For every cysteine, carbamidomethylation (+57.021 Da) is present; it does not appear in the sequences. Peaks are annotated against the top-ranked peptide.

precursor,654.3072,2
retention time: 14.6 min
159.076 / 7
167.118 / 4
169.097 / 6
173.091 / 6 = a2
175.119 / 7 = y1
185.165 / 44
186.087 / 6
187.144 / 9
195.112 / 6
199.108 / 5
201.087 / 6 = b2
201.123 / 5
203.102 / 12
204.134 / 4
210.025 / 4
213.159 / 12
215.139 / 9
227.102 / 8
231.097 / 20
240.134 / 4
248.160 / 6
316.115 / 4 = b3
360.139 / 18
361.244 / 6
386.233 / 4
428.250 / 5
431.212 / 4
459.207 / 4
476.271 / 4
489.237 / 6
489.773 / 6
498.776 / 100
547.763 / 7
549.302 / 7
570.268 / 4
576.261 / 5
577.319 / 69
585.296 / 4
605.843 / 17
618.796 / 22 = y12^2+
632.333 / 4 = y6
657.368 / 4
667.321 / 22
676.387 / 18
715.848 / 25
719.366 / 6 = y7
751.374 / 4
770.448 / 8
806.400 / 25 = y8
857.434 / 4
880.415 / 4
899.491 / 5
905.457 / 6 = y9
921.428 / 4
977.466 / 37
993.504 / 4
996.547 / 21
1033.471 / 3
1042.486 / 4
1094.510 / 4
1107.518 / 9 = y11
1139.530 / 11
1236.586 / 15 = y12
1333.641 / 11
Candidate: AEDSVSSASEGLR, probability 0.90
Calculated monoisotopic mass: 1306.6001 Da; Explained intensity: 15%; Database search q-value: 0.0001; Precursor neutral mass: 1306.600 Da

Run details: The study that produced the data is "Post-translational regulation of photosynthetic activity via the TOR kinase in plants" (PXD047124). The sample comes from Nicotiana benthamiana. The protease used was trypsin. Precursors were fragmented using HCD; instrument: Q Exactive.